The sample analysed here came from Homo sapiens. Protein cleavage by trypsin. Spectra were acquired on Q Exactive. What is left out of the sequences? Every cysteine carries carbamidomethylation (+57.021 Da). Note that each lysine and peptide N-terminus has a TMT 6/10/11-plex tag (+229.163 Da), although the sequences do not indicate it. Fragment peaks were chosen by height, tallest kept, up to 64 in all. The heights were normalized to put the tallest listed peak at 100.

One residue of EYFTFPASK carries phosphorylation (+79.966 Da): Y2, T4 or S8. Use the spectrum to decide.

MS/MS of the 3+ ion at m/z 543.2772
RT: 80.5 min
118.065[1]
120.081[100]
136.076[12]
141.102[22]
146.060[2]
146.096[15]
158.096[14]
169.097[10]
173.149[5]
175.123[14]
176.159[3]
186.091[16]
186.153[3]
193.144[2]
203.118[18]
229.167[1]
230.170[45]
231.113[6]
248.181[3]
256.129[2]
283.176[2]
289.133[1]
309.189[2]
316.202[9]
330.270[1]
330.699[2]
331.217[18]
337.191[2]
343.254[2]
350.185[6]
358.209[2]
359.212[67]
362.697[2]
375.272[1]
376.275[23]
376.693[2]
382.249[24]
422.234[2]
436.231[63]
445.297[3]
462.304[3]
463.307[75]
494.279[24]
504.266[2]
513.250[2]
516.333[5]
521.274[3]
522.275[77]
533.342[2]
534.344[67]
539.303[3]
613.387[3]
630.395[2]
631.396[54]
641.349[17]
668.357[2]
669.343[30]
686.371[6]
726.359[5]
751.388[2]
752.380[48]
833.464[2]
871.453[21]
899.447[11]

The modification is located at T4, i.e. EYFT(+79.97)FPASK. The signal assigned to b2 at 522.275 and b3 at 669.343 is compatible with T4 and not with Y2. It is T4, and not S8, that fits y2 at 463.307, y3 at 534.344 and y4 at 631.396.

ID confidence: almost certain
Matched peaks: 120.081 -> F immonium | 522.275 -> b2 | 463.307 -> y2 | 359.212 -> b1 | 534.344 -> y3 | 631.396 -> y4 | 752.380 -> b4-H3PO4 | 230.170 -> whole tag | 669.343 -> b3 | 494.279 -> a2 | 376.275 -> y1 | 141.102 -> internal PA-CO | 331.217 -> a1 | 641.349 -> a3 | 136.076 -> Y immonium | 899.447 -> b5-H3PO4 | 169.097 -> internal PA | 316.202 -> y4++ | 516.333 -> y3-H2O | 613.387 -> y4-H2O | 445.297 -> y2-H2O | 256.129 -> internal PAS | 504.266 -> b2-H2O